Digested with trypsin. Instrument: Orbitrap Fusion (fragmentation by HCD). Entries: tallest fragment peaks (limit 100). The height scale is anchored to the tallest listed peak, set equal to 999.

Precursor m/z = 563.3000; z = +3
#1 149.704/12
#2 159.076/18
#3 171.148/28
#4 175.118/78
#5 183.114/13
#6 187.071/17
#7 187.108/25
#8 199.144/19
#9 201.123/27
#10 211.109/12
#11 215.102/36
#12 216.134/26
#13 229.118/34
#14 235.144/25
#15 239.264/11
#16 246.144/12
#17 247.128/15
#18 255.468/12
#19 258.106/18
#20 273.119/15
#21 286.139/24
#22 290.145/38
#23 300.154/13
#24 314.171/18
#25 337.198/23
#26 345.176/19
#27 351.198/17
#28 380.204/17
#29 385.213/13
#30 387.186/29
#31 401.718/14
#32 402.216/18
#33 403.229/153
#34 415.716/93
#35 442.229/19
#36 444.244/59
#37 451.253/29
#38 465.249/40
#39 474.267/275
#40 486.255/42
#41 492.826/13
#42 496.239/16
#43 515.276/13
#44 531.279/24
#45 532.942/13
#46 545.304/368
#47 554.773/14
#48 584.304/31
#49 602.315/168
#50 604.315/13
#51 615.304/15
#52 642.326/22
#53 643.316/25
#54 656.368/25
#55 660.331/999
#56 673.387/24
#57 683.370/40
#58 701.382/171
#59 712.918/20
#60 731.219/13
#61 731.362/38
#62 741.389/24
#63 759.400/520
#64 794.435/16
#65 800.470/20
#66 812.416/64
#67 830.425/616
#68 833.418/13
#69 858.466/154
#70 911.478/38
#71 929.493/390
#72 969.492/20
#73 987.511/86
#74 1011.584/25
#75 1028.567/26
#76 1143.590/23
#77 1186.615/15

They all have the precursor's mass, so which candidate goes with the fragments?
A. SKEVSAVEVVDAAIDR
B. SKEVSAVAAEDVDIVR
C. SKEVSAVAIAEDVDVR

It's A: SKEVSAVEVVDAAIDR. Matched b and y ion counts: 23 for A, 10 for B and 9 for C.

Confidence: very high, 99%
Labelled peaks: 175.12 is y1; 290.15 is y2; 403.23 is y3; 474.27 is y4; 545.30 is y5; 660.33 is y6; 759.40 is y7; 380.20 is y7^2+; 858.47 is y8; 987.51 is y9; 216.13 is b2; 345.18 is b3; 444.24 is b4; 531.28 is b5; 602.32 is b6; 701.38 is b7; 351.20 is b7^2+; 830.43 is b8; 415.72 is b8^2+; 929.49 is b9; 465.25 is b9^2+; 1028.57 is b10; 1143.59 is b11; 273.12 is y2-NH3; 642.33 is y6-H2O; 741.39 is y7-H2O; 969.49 is y9-H2O; 584.30 is b6-H2O; 683.37 is b7-H2O; 812.42 is b8-H2O; 911.48 is b9-H2O; 673.39 is a7; 159.08 is int SA; 171.15 is int VV-CO; 187.07 is int DA; 187.11 is int VS; 199.14 is int VV; 201.12 is int EV-CO; 211.11 is int EV-H2O; 215.10 is int VD; 229.12 is int EV; 258.11 is int DAA; 286.14 is int VDA; 300.15 is int AVE; 314.17 is int VVD; 387.19 is int EVSA